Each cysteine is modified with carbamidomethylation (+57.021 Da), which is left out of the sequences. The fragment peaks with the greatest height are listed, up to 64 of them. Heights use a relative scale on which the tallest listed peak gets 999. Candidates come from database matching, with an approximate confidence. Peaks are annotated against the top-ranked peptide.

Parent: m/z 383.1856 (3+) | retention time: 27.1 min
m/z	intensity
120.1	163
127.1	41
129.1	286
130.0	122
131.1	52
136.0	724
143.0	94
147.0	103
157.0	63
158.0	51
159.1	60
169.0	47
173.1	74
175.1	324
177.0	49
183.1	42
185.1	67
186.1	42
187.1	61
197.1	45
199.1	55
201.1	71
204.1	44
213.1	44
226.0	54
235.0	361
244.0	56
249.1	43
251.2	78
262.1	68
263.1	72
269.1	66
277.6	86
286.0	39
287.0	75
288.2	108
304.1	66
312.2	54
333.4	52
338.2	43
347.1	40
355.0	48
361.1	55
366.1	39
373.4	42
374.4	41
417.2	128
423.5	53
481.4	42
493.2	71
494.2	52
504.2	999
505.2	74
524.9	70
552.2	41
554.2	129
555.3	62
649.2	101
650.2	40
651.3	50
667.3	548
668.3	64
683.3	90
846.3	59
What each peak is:
- immonium Y, 136.0
- y1, 175.1
- y4, 554.2
- y3, 417.2
- y2, 288.2
- y5, 683.3
- y4^2, 277.6
- y4 M+1, 555.3
- b2, 187.1
- a2, 159.1
- y6, 846.3
- b2-18, 169.0
- b6^2, 366.1
Call: VSDYEHELR, confident
Modifications: none
Chemical formula: C49H74N14O18
Calculated mass: 1146.5306 Da
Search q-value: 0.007
Source protein: Uncharacterized protein (A0A913XQA7)
Protein's organism: Exaiptasia diaphana
Neutral mass: 1146.535 Da
Stretches of unproven order: V1-S2

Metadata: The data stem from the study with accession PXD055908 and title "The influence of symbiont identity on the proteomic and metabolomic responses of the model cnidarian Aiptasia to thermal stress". Sampled organism(s): Exaiptasia diaphana. Sample details: material: host tissue fraction (symbionts removed). The protease used was trypsin. Fragment spectra were generated by HCD and measured on Orbitrap Fusion Lumos. Fragments were measured at unit resolution, so match them within 0.5 m/z.